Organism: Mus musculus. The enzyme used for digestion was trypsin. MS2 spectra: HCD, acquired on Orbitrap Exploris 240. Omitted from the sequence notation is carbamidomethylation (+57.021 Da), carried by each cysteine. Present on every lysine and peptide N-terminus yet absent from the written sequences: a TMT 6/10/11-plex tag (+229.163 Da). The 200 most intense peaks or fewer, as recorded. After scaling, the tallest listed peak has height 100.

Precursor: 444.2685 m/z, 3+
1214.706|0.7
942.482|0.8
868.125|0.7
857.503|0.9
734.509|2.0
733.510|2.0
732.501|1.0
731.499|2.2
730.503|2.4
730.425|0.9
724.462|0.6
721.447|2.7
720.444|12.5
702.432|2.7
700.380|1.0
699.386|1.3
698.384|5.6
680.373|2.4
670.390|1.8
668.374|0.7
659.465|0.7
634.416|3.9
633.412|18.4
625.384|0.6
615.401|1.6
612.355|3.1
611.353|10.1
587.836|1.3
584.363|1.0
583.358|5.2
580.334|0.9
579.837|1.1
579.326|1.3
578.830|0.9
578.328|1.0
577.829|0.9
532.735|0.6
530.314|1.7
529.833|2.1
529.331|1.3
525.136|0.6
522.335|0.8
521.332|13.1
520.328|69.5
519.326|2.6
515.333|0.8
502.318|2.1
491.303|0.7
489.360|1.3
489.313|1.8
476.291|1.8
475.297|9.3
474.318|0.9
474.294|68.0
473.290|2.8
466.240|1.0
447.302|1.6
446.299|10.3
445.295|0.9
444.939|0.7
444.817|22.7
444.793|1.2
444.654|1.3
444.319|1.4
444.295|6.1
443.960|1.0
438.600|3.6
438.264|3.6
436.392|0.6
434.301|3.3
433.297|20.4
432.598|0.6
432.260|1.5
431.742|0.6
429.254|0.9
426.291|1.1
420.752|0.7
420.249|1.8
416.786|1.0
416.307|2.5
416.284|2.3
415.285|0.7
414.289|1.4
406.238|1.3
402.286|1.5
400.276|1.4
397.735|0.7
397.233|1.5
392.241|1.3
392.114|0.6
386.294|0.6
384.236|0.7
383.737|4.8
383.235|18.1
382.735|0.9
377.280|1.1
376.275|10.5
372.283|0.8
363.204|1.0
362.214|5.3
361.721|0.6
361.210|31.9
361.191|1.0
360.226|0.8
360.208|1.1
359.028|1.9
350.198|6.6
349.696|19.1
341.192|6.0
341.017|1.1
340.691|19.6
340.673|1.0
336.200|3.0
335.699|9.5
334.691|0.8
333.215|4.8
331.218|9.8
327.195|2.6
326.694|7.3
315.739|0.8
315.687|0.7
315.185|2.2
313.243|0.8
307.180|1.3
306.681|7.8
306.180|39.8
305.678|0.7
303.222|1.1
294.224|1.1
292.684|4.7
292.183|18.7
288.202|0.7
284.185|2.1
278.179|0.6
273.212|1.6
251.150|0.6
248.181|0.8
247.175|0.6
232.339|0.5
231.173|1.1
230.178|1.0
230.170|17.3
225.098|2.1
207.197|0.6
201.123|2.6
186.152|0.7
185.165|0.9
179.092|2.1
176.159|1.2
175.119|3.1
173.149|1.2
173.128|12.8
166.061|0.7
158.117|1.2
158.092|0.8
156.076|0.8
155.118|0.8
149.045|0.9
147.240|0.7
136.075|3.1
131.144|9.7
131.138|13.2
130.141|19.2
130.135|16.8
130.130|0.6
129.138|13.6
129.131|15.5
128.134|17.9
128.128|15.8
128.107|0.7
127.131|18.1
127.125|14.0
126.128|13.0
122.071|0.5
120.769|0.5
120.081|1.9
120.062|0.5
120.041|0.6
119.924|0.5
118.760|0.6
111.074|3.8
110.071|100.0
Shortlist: {"MIHSLSGK": 0.99}
Modified residues: only the fixed ones
Theoretical neutral mass: 1329.7844 Da
Share of listed intensity explained: 77%
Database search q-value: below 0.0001
Precursor neutral mass: 1329.784 Da
Assignments: imm H (110.071), imm H M+1 (111.074), reporter ion (126.128), reporter ion (127.125), reporter ion (127.131), reporter ion (128.128), reporter ion (128.134), reporter ion (129.131), reporter ion (129.138), reporter ion (130.130), reporter ion (130.135), reporter ion (130.141), reporter ion (131.138), reporter ion (131.144), internal SL-CO (173.128), internal SL (201.123), internal HS (225.098), tag ion (230.170), tag ion M+1 (231.173), internal IH (251.150), b3^2 (306.180), b3^2 M+1 (306.681), b3^2 M+2 (307.180), a1 (333.215), b4-H2O^2 (340.691), b4-H2O^2 M+1 (341.192), b4^2 (349.696), b4^2 M+1 (350.198), b1 (361.210), b1 M+1 (362.214), y1 (376.275), y1 M+1 (377.280), b5-H2O^2 (397.233), b5-H2O^2 M+1 (397.735), b5^2 (406.238), y2-H2O (415.285), y6-H2O^2 (420.249), y6-H2O^2 M+1 (420.752), y6^2 (429.254), y2 (433.297), y2 M+1 (434.301), parent-H2O^3 (438.264), parent-H2O^3 M+1 (438.600), a2 (446.299), a2 M+1 (447.302), b2 (474.294), b2 M+1 (475.297), y3-H2O (502.318), y3 (520.328), y3 M+1 (521.332), y3 M+2 (522.335), a3 (583.358), a3 M+1 (584.363), b3 (611.353), b3 M+1 (612.355), y4-H2O (615.401), y4 (633.412), y4 M+1 (634.416), a4 (670.390), b4-H2O (680.373), b4 (698.384), b4 M+1 (699.386), y5-H2O (702.432), y5 (720.444), y5 M+1 (721.447), y6 (857.503)